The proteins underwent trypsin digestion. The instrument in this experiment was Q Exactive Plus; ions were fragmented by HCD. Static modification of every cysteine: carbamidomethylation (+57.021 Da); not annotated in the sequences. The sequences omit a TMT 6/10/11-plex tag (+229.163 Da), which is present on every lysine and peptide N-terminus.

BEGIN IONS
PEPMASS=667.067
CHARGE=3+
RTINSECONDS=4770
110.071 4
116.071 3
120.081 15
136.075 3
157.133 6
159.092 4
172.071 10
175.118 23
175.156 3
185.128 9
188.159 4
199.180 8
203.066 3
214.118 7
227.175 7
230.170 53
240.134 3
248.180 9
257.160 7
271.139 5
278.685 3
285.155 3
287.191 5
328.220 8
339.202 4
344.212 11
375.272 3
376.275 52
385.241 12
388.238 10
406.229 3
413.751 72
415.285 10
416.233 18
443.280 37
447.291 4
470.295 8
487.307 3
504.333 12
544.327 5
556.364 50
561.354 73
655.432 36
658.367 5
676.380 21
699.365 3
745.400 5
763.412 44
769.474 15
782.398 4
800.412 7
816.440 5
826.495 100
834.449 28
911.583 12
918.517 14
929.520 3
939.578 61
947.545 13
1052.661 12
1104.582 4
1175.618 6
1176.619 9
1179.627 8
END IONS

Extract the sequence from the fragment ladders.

With m/z 667.067 and charge 3+, the precursor has a neutral mass of 1998.179 Da.

Beginning at water plus a proton (19.018), read the y ions from the C-terminus:
y1 376.275: +357.257 = K(+229.16)
y2 504.333: +128.058 = Q
y3 561.354: +57.021 = G
y4 676.380: +115.026 = D
y5 763.412: +87.032 = S
y6 834.449: +71.037 = A
Taking the last y ion from MH+ leaves 1164.74 = a stretch that the mass alone does not identify

Start at 1.007 (a proton) and follow the b series from the N-terminus:
b1 344.212: +343.205 = N with the terminal +229.16
b2 443.280: +99.068 = V
b3 556.364: +113.084 = L/I
b4 655.432: +99.068 = V
b5 769.474: +114.042 = N
b6 826.495: +57.021 = G
b7 939.578: +113.083 = L/I
b8 1052.661: +113.083 = L/I

The complement of y 834.449 lies 113.08 from b 1052.661: L/I

This spectrum was matched to NVIVNGLILASDGQK, which has a computed mass of 1998.188 Da. These steps cannot tell L from I.

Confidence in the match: 99%
Labelled peaks: 157.133 [internal LA-CO]; 172.071 [internal NG]; 185.128 [internal LA]; 199.180 [internal LI-CO]; 203.066 [internal SD]; 214.118 [internal VN]; 227.175 [internal LI]; 230.170 [intact tag]; 271.139 [internal VNG]; 285.155 [internal NGL]; 344.212 [b1]; 376.275 [y1]; 385.241 [internal ILAS]; 415.285 [a2]; 443.280 [b2]; 487.307 [y2-NH3]; 504.333 [y2]; 544.327 [y3-NH3]; 556.364 [b3]; 561.354 [y3]; 655.432 [b4]; 658.367 [y4-H2O]; 676.380 [y4]; 745.400 [y5-H2O]; 763.412 [y5]; 769.474 [b5]; 816.440 [y6-H2O]; 826.495 [b6]; 834.449 [y6]; 911.583 [a7]; 929.520 [y7-H2O]; 939.578 [b7]; 1052.661 [b8]